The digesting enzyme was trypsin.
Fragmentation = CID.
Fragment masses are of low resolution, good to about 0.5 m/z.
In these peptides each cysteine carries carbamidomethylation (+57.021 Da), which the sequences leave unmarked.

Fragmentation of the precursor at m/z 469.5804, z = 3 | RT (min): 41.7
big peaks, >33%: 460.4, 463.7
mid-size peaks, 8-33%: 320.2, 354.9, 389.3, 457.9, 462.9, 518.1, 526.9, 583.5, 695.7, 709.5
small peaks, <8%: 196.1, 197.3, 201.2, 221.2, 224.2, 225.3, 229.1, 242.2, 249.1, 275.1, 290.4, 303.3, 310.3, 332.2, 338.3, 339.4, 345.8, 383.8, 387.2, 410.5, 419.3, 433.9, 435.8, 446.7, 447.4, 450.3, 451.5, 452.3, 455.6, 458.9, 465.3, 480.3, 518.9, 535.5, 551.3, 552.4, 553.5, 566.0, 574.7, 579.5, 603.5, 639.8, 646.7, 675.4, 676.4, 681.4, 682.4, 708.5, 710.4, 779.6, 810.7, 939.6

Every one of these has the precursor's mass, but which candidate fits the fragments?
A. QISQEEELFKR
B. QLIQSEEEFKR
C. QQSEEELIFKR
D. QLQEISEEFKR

(B)

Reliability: near certain, 99%
Fragment matches: 242.2 = b2 | 290.4 = y4++ | 338.3 = b3-NH3 | 354.9 = y5++ | 389.3 = y9+++ | 419.3 = y6++ | 450.3 = y3 | 462.9 = y7++ | 463.7 = prec-H2O+++ | 518.1 = y8-H2O++ | 526.9 = y8++ | 583.5 = y9++ | 681.4 = b6-H2O | 682.4 = b6-H2O 13C | 708.5 = y5